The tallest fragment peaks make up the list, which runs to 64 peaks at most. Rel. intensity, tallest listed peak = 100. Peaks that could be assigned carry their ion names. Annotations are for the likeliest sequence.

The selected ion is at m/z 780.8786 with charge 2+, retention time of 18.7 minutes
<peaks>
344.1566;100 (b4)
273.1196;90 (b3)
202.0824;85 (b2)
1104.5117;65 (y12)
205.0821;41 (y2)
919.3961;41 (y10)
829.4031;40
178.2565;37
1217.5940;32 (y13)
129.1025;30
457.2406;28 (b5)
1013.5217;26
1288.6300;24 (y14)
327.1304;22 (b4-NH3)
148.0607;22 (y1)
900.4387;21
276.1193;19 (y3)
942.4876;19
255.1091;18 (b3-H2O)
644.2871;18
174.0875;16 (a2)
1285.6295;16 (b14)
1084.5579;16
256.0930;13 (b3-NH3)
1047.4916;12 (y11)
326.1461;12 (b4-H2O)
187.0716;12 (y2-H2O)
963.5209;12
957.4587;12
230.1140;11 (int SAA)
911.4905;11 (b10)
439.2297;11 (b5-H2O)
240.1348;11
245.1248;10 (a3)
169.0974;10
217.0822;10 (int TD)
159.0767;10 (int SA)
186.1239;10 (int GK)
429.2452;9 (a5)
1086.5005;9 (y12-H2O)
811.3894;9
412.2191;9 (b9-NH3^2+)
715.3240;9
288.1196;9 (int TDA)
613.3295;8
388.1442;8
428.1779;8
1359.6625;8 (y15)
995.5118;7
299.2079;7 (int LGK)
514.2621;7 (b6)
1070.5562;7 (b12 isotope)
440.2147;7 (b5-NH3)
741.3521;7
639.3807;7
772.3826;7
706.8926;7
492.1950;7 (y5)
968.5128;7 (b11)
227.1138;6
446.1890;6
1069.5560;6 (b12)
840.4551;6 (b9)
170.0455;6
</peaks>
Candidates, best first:
1. NSAALGKPTAGTTDAGE 0.99
Elemental formula: C63H105N19O27; Share of listed intensity explained: 71%; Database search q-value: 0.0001; From protein: MAP7 domain-containing protein 2 (MAP7D2, Q96T17); Location: 383-399; Species: Homo sapiens; Measured neutral mass: 1559.743 Da

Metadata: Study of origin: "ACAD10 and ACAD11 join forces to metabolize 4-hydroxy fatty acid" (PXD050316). Sampled organism(s): Homo sapiens. Conditions of this sample: material: cell lysate affinity pull-down; extract: anti-HA pull-down. Protease for the digest: Glu-C. How were the spectra acquired? On Orbitrap Fusion Lumos, using HCD.